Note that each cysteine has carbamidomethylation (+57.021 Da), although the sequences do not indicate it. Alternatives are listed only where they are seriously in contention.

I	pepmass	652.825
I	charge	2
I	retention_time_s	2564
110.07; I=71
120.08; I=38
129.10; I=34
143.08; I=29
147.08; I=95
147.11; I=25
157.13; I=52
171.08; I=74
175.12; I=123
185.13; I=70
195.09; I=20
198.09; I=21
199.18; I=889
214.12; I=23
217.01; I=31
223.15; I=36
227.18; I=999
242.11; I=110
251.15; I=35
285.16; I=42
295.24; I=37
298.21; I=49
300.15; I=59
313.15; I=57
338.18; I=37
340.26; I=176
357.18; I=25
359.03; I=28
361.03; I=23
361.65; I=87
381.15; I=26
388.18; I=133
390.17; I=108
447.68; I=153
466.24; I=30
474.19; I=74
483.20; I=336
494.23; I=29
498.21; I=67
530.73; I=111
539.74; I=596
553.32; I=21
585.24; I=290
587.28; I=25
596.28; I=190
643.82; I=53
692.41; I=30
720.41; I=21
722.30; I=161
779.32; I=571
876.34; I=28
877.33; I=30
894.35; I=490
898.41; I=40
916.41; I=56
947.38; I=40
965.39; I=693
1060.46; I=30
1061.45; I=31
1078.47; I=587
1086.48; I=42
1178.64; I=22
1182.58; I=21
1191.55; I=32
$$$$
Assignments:
* 227.18 = b2
* 199.18 = a2
* 965.39 = y8
* 539.74 = y9++
* 1078.47 = y9
* 779.32 = y6
* 894.35 = y7
* 483.20 = y8++
* 585.24 = y4
* 596.28 = y10++
* 340.26 = b3
* 722.30 = y5
* 447.68 = y7++
* 175.12 = y1
* 530.73 = y9-H2O++
* 390.17 = y6++
* 361.65 = y5++
* 474.19 = y8-H2O++
* 110.07 = Imm-H
* 185.13 = LA internal
* 498.21 = y3
* 300.15 = LAD internal
* 643.82 = parent-H2O++
* 157.13 = LA-CO internal
* 298.21 = LLA internal
* 947.38 = y8-H2O
* 338.18 = y2
* 1191.55 = y10
* 1061.45 = y9-NH3
* 877.33 = y7-NH3
* 1060.46 = y9-H2O
* 692.41 = a7
* 876.34 = y7-H2O
* 381.15 = ADGH internal
* 357.18 = LADG internal
* 587.28 = y10-H2O++
* 720.41 = b7
* 195.09 = GH internal
Peptide candidates:
1. LLLADGHSCYR	0.99
PTMs: only the fixed ones; Chemical formula: C56H89N17O17S; Matched intensity: 87%; Bonds covered: 10 of 10; Precursor neutral mass: 1303.635 Da

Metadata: Sample organism: Phaffia rhodozyma. Conditions of this sample: strain: CBS 6938; genotype: wild type; material: cells; time: 12 h culture; extract: K-ε-GG ubiquitin remnant peptide enrichment. The proteins underwent trypsin digestion. Spectra were recorded on Q Exactive HF-X using HCD fragmentation.